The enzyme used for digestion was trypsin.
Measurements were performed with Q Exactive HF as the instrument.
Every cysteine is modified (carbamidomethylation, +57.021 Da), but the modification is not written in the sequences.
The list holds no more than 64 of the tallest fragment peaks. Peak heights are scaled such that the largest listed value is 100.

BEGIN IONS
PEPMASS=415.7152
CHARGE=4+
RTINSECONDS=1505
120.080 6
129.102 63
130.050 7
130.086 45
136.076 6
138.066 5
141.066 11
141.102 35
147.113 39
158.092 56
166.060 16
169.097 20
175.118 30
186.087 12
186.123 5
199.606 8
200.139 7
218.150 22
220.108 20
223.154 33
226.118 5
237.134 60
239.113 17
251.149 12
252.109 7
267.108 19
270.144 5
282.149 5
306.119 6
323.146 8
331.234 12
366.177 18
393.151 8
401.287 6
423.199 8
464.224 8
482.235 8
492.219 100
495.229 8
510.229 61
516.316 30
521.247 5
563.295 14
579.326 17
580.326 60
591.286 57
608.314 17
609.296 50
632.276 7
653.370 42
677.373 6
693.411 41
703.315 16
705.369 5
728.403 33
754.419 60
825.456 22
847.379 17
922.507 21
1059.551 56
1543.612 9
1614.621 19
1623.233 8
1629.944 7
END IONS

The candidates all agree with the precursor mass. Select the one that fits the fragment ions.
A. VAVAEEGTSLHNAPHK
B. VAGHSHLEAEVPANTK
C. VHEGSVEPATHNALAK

Pick C, VHEGSVEPATHNALAK. Number of matched b and y ions: 2 for A, 1 for B and 13 for C.

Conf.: 99%
What each peak is:
y1-H2O+	129.102
y1-NH3+	130.086
internal PA-CO	141.102
y1+	147.113
internal NA-CO	158.092
internal PA	169.097
internal NA	186.087
y2-H2O+	200.139
y2+	218.150
b2+	237.134
internal TH	239.113
internal HN	252.109
internal HE	267.108
internal PAT	270.144
internal HNA	323.146
y3+	331.234
b3+	366.177
b4+	423.199
a5+	482.235
b5-H2O+	492.219
b5+	510.229
y5+	516.316
internal PATHN	521.247
b6-H2O+	591.286
b6+	609.296
y6+	653.370
y7+	754.419
y8+	825.456
y9+	922.507